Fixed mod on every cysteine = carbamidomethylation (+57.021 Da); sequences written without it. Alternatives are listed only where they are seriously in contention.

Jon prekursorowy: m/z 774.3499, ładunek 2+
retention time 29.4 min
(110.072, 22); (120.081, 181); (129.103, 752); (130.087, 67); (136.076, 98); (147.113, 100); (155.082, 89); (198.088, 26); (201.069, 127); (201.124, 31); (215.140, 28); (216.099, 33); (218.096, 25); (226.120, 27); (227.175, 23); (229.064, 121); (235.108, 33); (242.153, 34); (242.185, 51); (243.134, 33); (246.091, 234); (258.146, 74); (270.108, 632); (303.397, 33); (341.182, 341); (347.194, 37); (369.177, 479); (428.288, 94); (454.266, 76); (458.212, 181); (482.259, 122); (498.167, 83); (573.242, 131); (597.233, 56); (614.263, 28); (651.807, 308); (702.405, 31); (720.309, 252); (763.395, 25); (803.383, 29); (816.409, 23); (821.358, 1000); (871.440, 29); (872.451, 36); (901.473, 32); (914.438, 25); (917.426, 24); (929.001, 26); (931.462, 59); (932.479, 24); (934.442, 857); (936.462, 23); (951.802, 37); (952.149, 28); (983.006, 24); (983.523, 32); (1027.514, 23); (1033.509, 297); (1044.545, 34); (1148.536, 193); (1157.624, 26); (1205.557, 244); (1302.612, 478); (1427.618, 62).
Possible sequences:
1) MNPGDVITFDN[Ammonia-loss]WR 0.70
Measured neutral mass: 1546.685 Da
Ion assignments: 120.081 is immonium F, 155.082 is int PG, 215.140 is int IT, 218.096 is a2, 229.064 is b2-NH3, 246.091 is b2, 270.108 is int PGD, 369.177 is int PGDV, 458.212 is y3, 482.259 is int PGDVI, 498.167 is b5-NH3, 573.242 is y4, 597.233 is b6-NH3, 614.263 is b6, 651.807 is y11++, 720.309 is y5, 821.358 is y6, 934.442 is y7, 1033.509 is y8, 1148.536 is y9, 1205.557 is y10, 1302.612 is y11

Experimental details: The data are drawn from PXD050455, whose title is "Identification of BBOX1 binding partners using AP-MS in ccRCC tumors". The sample originates from Homo sapiens. Sample conditions: material: cell-derived xenograft tumor; extract: HA-agarose immunoprecipitate, tryptic digest. Protein cleavage by trypsin. The spectra come from Q Exactive HF, and fragmentation was by HCD.